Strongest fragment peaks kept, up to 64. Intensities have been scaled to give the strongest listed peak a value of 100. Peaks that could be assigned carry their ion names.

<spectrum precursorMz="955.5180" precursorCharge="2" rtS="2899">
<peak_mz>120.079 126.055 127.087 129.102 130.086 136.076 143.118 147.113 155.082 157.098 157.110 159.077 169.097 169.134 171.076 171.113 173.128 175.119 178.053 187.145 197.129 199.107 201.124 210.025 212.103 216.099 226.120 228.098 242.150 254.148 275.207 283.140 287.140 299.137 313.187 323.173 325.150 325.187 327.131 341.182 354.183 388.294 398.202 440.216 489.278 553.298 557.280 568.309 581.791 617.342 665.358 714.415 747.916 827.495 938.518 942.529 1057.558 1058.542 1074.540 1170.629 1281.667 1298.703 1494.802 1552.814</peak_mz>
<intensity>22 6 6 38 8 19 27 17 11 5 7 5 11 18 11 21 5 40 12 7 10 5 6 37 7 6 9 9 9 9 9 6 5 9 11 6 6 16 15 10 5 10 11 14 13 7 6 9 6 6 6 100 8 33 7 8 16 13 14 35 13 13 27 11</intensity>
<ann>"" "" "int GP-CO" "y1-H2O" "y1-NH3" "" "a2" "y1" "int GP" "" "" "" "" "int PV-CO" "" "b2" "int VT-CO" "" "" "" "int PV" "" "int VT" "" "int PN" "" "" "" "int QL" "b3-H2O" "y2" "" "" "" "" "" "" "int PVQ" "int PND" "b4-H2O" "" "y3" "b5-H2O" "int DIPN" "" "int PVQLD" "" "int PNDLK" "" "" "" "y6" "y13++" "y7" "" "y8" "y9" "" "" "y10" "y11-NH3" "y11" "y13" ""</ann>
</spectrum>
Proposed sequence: AVTSGPVQLDDIPNDLKK (prob. 0.99)
PTMs: none; Molecular formula: C83H140N22O29; Calculated mass: 1909.0157 Da; Precursor mass error: +3.0 ppm; Matched intensity: 62%; Cleavages seen: 11 of 17; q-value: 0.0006; Protein's organism: Candidatus Methylomirabilis; Observed mass: 1909.021 Da; Residues whose order the peaks leave open: A1-V2, T3-G5, P6-V7, P13-D15

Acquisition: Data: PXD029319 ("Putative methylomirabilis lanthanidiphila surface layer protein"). The material is from Candidatus Methylomirabilis lanthanidiphila. The sample: material: enriched S-layer patches from bioreactor enrichment culture; medium: nitrite mineral medium with methane; extract: S-layer enrichment (SDS boiling, ultracentrifugation). The protease here was trypsin. Acquisition instrument: Q Exactive.